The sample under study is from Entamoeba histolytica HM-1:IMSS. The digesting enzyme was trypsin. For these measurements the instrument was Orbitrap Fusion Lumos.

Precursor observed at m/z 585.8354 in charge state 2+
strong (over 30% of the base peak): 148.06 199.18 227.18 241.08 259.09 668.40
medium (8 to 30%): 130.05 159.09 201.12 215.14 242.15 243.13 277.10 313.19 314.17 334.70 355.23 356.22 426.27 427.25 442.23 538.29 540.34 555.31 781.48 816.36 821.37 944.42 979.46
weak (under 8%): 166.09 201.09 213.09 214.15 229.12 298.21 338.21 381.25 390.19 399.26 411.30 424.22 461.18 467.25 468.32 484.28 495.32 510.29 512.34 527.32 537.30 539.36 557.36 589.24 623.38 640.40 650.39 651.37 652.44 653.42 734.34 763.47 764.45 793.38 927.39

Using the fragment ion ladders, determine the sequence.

The precursor's neutral mass is 1169.656 Da, given m/z 585.8354 and charge 2+.

y-ion series, C-terminus onward, starting at 19.018 (water plus a proton):
y1 148.06: +129.04 = E
y2 277.10: +129.04 = E
y3 390.19: +113.09 = L/I
Subtract the last y ion from the whole peptide (MH+): 780.47 = a gap, not read here

In the b series, reading runs from the N-terminus and begins at a proton (1.007):
b2 227.18: +226.17 = possibly L/I + L/I
b3 356.22: +129.04 = E
b4 427.25: +71.03 = A
b5 540.34: +113.09 = L/I
b6 668.40: +128.06 = Q
b7 781.48: +113.08 = L/I
From: last b ion; to: whole peptide (MH+ - H2O); difference: 371.17 = a gap, not read here

These singly charged ions give only part of the sequence: [226.17]EALQLLEE. L = Leu or Ile.

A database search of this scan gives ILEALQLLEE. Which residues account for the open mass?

226.17 = IL (calculated 226.168)
Total: 1169.654 Da calculated, 1169.656 Da from the precursor.

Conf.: confident, 99%
Labelled peaks: 148.06 (y1); 277.10 (y2); 390.19 (y3); 227.18 (b2); 356.22 (b3); 427.25 (b4); 540.34 (b5); 668.40 (b6); 781.48 (b7); 130.05 (y1-18); 259.09 (y2-18); 338.21 (b3-18); 650.39 (b6-18); 651.37 (b6-17); 763.47 (b7-18); 764.45 (b7-17); 199.18 (a2); 399.26 (a4); 512.34 (a5); 640.40 (a6); 201.09 (int. EA); 214.15 (int. LQ-28); 215.14 (int. LE-28); 242.15 (int. LQ); 243.13 (int. LE); 313.19 (int. ALQ); 314.17 (int. LEA); 355.23 (int. LQL); 426.27 (int. ALQL); 442.23 (int. EALQ); 468.32 (int. LQLL); 484.28 (int. QLLE)